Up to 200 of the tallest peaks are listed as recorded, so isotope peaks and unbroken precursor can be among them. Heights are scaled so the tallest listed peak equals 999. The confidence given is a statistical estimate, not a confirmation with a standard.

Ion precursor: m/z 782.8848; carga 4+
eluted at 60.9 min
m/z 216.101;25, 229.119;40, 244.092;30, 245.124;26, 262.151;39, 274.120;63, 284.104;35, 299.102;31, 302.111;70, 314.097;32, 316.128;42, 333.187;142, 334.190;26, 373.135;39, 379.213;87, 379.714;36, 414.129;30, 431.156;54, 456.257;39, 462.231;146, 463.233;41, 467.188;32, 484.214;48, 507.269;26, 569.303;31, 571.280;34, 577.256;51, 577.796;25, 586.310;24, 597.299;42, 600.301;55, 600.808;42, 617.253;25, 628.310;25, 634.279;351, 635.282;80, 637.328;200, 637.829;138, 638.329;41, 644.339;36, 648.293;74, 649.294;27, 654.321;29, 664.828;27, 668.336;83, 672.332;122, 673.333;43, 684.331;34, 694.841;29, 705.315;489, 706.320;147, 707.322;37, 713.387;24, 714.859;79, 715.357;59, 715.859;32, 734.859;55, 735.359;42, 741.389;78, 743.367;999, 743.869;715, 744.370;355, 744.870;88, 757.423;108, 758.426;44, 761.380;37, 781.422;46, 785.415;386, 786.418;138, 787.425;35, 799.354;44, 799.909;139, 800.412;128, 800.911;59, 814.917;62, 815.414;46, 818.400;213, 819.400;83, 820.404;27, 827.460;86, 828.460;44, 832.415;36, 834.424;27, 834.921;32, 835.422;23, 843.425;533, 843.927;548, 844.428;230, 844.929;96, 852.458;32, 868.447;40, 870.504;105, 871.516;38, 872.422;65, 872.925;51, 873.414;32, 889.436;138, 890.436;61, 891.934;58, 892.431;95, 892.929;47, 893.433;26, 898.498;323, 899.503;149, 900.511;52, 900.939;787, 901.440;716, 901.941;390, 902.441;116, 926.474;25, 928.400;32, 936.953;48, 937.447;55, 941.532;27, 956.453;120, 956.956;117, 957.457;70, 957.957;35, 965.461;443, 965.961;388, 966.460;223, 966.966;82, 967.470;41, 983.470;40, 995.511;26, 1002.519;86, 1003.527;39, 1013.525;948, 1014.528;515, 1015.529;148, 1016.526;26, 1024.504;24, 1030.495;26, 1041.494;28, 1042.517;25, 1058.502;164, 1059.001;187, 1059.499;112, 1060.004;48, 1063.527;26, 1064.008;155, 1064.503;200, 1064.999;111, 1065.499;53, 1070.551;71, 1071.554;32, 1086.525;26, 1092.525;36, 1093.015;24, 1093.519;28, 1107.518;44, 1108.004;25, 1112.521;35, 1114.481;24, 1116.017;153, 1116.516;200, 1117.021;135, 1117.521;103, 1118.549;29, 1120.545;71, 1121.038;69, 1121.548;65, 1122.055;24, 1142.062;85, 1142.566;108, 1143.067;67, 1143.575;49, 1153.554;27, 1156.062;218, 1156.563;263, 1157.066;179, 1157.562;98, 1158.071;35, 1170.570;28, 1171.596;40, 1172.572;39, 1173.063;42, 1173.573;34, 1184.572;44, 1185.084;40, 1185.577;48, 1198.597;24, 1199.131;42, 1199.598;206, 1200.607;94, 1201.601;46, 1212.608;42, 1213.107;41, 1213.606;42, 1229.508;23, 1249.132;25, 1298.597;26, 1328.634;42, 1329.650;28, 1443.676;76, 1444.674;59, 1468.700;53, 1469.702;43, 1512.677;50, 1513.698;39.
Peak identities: 262.15 (y2+); 333.19 (y3+); 462.23 (y4+); 634.28 (y5+); 705.32 (y6+); 818.40 (y7+); 889.44 (y8+); 1002.52 (y9+); 637.33 (y11++); 694.84 (y12++); 743.37 (y13++); 799.91 (y14++); 843.43 (y15++); 900.94 (y16++); 965.46 (y17++); 1058.50 (y18++); 1116.02 (y19++); 1024.50 (y26+++); 456.26 (b4+); 571.28 (b5+); 672.33 (b6+); 785.42 (b7+); 898.50 (b8+); 1013.53 (b9+); 507.27 (b9++); 1199.60 (b10+); 600.30 (b10++); 664.83 (b11++); 1443.68 (b12+); 1064.01 (b18++); 1120.55 (b19++); 1156.06 (b20++); 1212.61 (b21++); 832.42 (b22+++); 956.45 (b25+++); 245.12 (y2-NH3+); 617.25 (y5-NH3+); 1468.70 (y13-NH3+); 734.86 (y13-NH3++); 834.42 (y15-H2O++); 891.93 (y16-H2O++); 892.43 (y16-NH3++); 654.32 (b6-H2O+); 995.51 (b9-H2O+); 644.34 (a6+); 757.42 (a7+); 870.50 (a8+); 229.12 (internal-LD); 244.09 (internal-AD[Carbamidomethyl]); 274.12 (internal-DW-CO); 302.11 (internal-DW); 316.13 (internal-WE); 373.14 (internal-AD[Carbamidomethyl]E); 431.16 (internal-DWE); 484.21 (internal-PDRD); 597.30 (internal-PDRDL); 668.34 (internal-PDRDLA); 334.19 (y3+ 13C); 463.23 (y4+ 13C); 600.81 (b10++ 13C); 635.28 (y5+ 13C); 637.83 (y11++ 13C); 638.33 (y11++ 13C2); 673.33 (b6+ 13C); 706.32 (y6+ 13C); 707.32 (y6+ 13C2); 735.36 (y13-NH3++ 13C); 743.87 (y13++ 13C); 744.37 (y13++ 13C2); 744.87 (y13++ 13C3); 758.43 (a7+ 13C); 786.42 (b7+ 13C); 787.43 (b7+ 13C2); 800.41 (y14++ 13C); 800.91 (y14++ 13C2); 819.40 (y7+ 13C); 820.40 (y7+ 13C2); 834.92 (y15-H2O++ 13C); 835.42 (y15-H2O++ 13C2); 843.93 (y15++ 13C); 844.43 (y15++ 13C2); 844.93 (y15++ 13C3); 890.44 (y8+ 13C); 892.93 (y16-NH3++ 13C); 893.43 (y16-NH3++ 13C2); 899.50 (b8+ 13C); 900.51 (b8+ 13C2); 901.44 (y16++ 13C); 901.94 (y16++ 13C2); 902.44 (y16++ 13C3); 965.96 (y17++ 13C); 966.46 (y17++ 13C2); 966.97 (y17++ 13C3); 1003.53 (y9+ 13C); 1014.53 (b9+ 13C); 1015.53 (b9+ 13C2); 1016.53 (b9+ 13C3); 1059.00 (y18++ 13C); 1059.50 (y18++ 13C2); 1060.00 (y18++ 13C3); 1064.50 (b18++ 13C); 1065.00 (b18++ 13C2); 1065.50 (b18++ 13C3); 1116.52 (y19++ 13C); 1117.02 (y19++ 13C2); 1117.52 (y19++ 13C3); 1121.04 (b19++ 13C); 1121.55 (b19++ 13C2); 1122.06 (b19++ 13C3); 1156.56 (b20++ 13C); 1157.07 (b20++ 13C2); 1157.56 (b20++ 13C3); 1200.61 (b10+ 13C); 1201.60 (b10+ 13C2); 1213.11 (b21++ 13C); 1213.61 (b21++ 13C2); 1444.67 (b12+ 13C); 1469.70 (y13-NH3+ 13C)
Potential peptides: {"GELRDTILDWEDSLPDRDLALAD[Carbamidomethyl]EASR": 0.90}
Modified residues: carbamidomethylation on D23
Formula: C132H210N38O50
Precursor mass error: +1.4 ppm
Bond coverage: 22 of 26
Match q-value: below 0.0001
From protein: NAD-dependent protein deacylase sirtuin-6 (SIRT6, Q8N6T7)
Taxon: Homo sapiens
Order not shown by the fragments: E2-R4, R17-D18, S26-R27

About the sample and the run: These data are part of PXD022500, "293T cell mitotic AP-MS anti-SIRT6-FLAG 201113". Biological source: Homo sapiens. The study asks how SIRT6 and the anaphase-promoting complex (APC/C) regulate each other during mitosis. HEK293T cells stably expressing FLAG-tagged SIRT6 or an empty vector were arrested in mitosis with paclitaxel, and anti-FLAG immunoprecipitates were analysed by affinity purification mass spectrometry to find SIRT6 interaction partners. Recorded for this sample: strain: HEK293T; material: cells; treatment: paclitaxel (mitotic arrest); time: mitosis; medium: DMEM with 10% fetal bovine serum; extract: anti-FLAG immunoprecipitation, in-gel digest. The digesting enzyme was trypsin. Setup: Q Exactive HF, HCD.